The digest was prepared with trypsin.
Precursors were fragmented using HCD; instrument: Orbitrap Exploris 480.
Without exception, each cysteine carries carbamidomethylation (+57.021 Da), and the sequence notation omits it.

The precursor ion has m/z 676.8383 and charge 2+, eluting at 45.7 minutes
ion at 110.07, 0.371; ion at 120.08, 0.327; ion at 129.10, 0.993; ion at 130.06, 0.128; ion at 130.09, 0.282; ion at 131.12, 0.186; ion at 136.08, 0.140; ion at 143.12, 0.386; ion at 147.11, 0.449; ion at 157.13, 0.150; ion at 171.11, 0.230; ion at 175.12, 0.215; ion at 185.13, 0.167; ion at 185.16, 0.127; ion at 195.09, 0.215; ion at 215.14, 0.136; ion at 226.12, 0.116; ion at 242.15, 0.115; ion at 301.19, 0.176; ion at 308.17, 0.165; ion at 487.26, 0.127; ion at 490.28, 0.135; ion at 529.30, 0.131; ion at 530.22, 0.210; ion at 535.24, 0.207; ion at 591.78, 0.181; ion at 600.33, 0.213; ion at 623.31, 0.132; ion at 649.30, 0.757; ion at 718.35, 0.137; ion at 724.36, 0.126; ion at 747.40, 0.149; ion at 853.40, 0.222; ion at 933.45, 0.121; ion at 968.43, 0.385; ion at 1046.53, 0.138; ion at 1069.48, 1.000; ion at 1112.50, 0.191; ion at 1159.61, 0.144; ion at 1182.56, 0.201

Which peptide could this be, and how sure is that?
GLITDEERYEK
How sure: 0.99

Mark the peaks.
1069.48 -> y_8 | 129.10 -> y_1-H2O | 147.11 -> y_1 | 143.12 -> a_2 | 968.43 -> y_7 | 130.09 -> y_1-NH3 | 171.11 -> b_2 | 853.40 -> y_6 | 530.22 -> internal DEER | 535.24 -> y_8++ | 1182.56 -> y_9 | 591.78 -> y_9++ | 136.08 -> imm Y | 724.36 -> y_5

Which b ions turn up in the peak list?
b2.